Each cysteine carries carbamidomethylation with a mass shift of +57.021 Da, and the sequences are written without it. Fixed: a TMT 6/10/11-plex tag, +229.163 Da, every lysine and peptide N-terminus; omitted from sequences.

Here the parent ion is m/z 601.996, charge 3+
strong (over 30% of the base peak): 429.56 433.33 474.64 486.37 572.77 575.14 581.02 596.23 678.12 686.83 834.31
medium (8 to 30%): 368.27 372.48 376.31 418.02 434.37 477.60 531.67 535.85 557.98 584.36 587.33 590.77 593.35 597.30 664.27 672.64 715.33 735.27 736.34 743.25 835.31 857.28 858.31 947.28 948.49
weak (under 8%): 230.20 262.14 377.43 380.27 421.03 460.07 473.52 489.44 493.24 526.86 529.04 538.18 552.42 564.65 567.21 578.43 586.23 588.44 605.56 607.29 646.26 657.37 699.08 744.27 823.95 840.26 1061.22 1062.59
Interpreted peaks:
y2 +GK 433.33
y3 +Y 596.23
y4 +M(ox) 743.25
y5 +N 857.28
y5²⁺ 429.56
y9²⁺ 672.64
b2 +ET 460.07
b3 +F 607.29
b4 +Q 735.27
b4²⁺ 368.27
b5 +V 834.31
b5²⁺ 418.02
b6 +L 947.28
b6²⁺ 474.64
b7²⁺ +N 531.67
b9²⁺ +M(ox)Y 686.83
y5-NH3 840.26
y2 iso1 434.37
y3 iso1 597.30
b4 iso1 736.34
y4 iso1 744.27
b5 iso1 835.31
y5 iso1 858.31
First choice: ETFQVLNM(ox)YGK (0.99)
PTMs: oxidation on M8
Calculated monoisotopic mass: 1802.9643 Da
Matched intensity: 52%
Backbone bonds with an ion: 8 of 10
Source protein: Transcription elongation factor SPT5 (SUPT5H, O00267)
Species: Homo sapiens
Observed mass: 1802.966 Da
Stretches of unproven order: E1-T2, G10-K11

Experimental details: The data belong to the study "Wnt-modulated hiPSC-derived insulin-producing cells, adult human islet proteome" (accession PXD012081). organism=Homo sapiens. Recorded for this sample: run type: fraction series; material: hiPSC-derived pancreatic endocrine cells and adult pancreatic islets (mixed in TMT pool); extract: basic pH reversed-phase peptide fraction. The peptides result from digestion with trypsin. Recorded with CID fragmentation (instrument: Orbitrap Fusion). Fragment tolerance: 0.5 m/z.